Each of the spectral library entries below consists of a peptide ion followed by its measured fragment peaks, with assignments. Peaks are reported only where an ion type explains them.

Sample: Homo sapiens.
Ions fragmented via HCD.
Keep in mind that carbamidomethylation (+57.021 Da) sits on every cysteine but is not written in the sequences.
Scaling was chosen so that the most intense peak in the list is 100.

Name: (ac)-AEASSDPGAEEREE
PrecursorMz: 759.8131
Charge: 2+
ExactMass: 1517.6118
"m/z","intensité","attribution"
"102.055","22","Imm-E"
"114.055","25","b(1)"
"130.049","3","y(1)-H2O"
"155.081","4","PG internal"
"159.076","6","AS internal"
"173.092","3","EA-CO internal"
"183.076","3","EA-H2O internal"
"201.087","3","EA internal"
"226.118","3","PGA internal"
"243.097","52","b(2)"
"259.092","1","y(2)-H2O"
"270.108","8","DPG internal"
"272.088","1","SSD-H2O internal"
"286.141","1","a(3)"
"288.119","3","EAS internal"
"290.098","1","SSD internal"
"314.134","27","b(3)"
"355.161","4","PGAE internal"
"361.135","1","ASSD internal"
"373.170","1","a(4)"
"383.155","8","b(4)-H2O"
"401.166","6","b(4)"
"416.178","1","y(3)-NH3"
"433.203","10","y(3)"
"458.703","9","y(8)^2"
"470.186","1","b(5)-H2O"
"562.245","14","y(4)"
"640.302","4","PGAEER internal"
"691.288","6","y(5)"
"762.327","4","y(6)"
"819.343","10","y(7)"
"899.377","6","y(8)-NH3"
"916.399","100","y(8)"
"1031.425","1","y(9)"
"1118.454","2","y(10)"
"1205.483","7","y(11)"
Confidence in the match: very high, 99%

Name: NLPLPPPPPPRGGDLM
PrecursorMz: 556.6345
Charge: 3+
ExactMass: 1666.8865
"m/z","intensité","attribution"
"104.053","11","Imm-M"
"150.058","15","y(1)"
"167.117","7","PP-CO internal"
"183.149","17","LP-CO internal"
"195.112","19","PP internal"
"200.138","100","a(2)"
"211.143","19","LP internal"
"228.133","26","b(2)"
"325.186","12","b(3)"
"405.250","12","PLPP internal"
"421.708","9","y(8)^2"
"438.269","24","b(4)"
"470.236","22","y(9)^2"
"502.303","9","PLPPP internal"
"518.763","32","y(10)^2"
"535.322","21","b(5)"
"567.289","19","y(11)^2"
"580.278","6","PPRGGD internal"
"615.817","22","y(12)^2"
"632.375","8","b(6)"
"745.362","11","y(7)"
"842.415","46","y(8)"
"939.467","48","y(9)"
"1036.518","35","y(10)"
"1133.580","8","y(11)"
Confidence in the match: very high, 99%

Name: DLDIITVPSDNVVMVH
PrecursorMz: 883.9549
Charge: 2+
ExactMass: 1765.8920
"m/z","intensité","attribution"
"156.077","7","y(1)"
"201.124","14","a(2)"
"214.119","2","NV internal"
"227.176","2","II internal"
"229.118","18","b(2)"
"255.146","3","y(2)"
"296.195","2","ITV-H2O internal"
"314.205","2","ITV internal"
"342.201","6","LDI internal"
"344.146","74","b(3)"
"386.185","10","y(3)"
"414.161","3","PSDN internal"
"429.235","16","a(4)"
"457.230","38","b(4)"
"485.257","10","y(4)"
"499.244","3","y(9)^2"
"513.231","14","PSDNV internal"
"540.265","9","y(10)-NH3^2"
"570.314","8","b(5)"
"612.300","16","PSDNVV internal"
"653.350","15","b(6)-H2O"
"671.362","8","b(6)"
"698.363","3","y(6)"
"752.419","13","b(7)-H2O"
"979.462","8","y(9)-H2O"
"997.478","100","y(9)"
"1096.554","12","y(10)"
"1197.598","20","y(11)"
"1310.677","10","y(12)"
Confidence in the match: very high, 99%

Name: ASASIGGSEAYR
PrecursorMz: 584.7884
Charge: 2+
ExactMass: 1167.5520
"m/z","intensité","attribution"
"131.083","3","a(2)"
"136.077","2","Imm-Y"
"141.067","3","b(2)-H2O"
"159.078","9","b(2)"
"173.130","5","SI-CO internal"
"175.121","4","y(1)"
"201.125","2","SI internal"
"212.105","10","b(3)-H2O"
"228.100","4","SAS-H2O internal"
"230.116","3","b(3)"
"246.111","1","SAS internal"
"299.138","19","b(4)-H2O"
"317.148","10","b(4)"
"409.223","3","y(3)"
"412.224","5","b(5)-H2O"
"426.717","2","y(8)^2"
"538.267","2","y(4)"
"625.299","4","y(5)"
"682.322","15","y(6)"
"721.331","2","y(7)-H2O"
"722.321","2","y(7)-NH3"
"739.344","100","y(7)"
"852.429","20","y(8)"
"921.444","1","y(9)-H2O"
"939.462","20","y(9)"
"1010.498","5","y(10)"
Confidence in the match: very high, 99%

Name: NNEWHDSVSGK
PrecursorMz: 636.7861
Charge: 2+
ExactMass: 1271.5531
"m/z","intensité","attribution"
"102.055","13","Imm-E"
"110.072","52","Imm-H"
"129.102","100","y(1)-H2O"
"130.086","24","y(1)-NH3"
"147.113","48","y(1)"
"159.091","16","Imm-W"
"186.123","18","y(2)-H2O"
"204.134","52","y(2)"
"212.067","29","b(2)-NH3"
"229.093","81","b(2)"
"253.093","8","HD internal"
"291.166","61","y(3)"
"341.106","14","b(3)-NH3"
"358.135","55","b(3)"
"365.180","8","y(7)^2"
"458.223","13","y(8)^2"
"477.268","27","y(5)"
"513.734","18","y(9)-H2O^2"
"544.214","9","b(4)"
"571.252","8","y(10)-NH3^2"
"579.761","16","y(10)^2"
"592.291","43","y(6)"
"627.777","7","parent-H2O^2"
"628.269","54","parent-NH3^2"
"681.274","7","b(5)"
"729.352","78","y(7)"
"796.296","8","b(6)"
"883.332","13","b(7)"
"915.434","51","y(8)"
"982.398","8","b(8)"
"1044.476","21","y(9)"
Confidence in the match: very high, 99%